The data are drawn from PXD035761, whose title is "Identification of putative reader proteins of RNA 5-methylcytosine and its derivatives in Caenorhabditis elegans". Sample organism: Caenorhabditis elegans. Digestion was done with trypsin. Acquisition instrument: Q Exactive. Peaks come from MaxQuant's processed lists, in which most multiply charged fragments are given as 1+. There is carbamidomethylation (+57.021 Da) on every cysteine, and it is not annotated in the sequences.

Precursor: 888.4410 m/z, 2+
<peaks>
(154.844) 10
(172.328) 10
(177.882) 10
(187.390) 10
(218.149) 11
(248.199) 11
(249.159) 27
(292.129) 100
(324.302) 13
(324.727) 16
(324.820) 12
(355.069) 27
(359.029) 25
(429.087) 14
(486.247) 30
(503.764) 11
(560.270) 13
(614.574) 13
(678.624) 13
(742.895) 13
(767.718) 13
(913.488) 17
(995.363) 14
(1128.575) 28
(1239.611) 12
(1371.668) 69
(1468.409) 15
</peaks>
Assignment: GAYIDQSQSLNIHMAK
ID confidence: 90%
Elemental formula: C76H122N22O25S
Monoisotopic mass: 1774.8672 Da
Mass error: +0.1 ppm
Explained intensity: 48%
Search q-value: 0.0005
Neutral mass: 1774.867 Da
Residues the ladder does not order: G1-Y3, D5-Q6, S7-Q8, S9-I12, H13-M14, A15-K16
Fragment matches:
- 218.149: y2
- 486.247: y4
- 913.488: y8
- 1128.575: y10
- 1371.668: y12
- 292.129: b3
- 1239.611: y11-NH3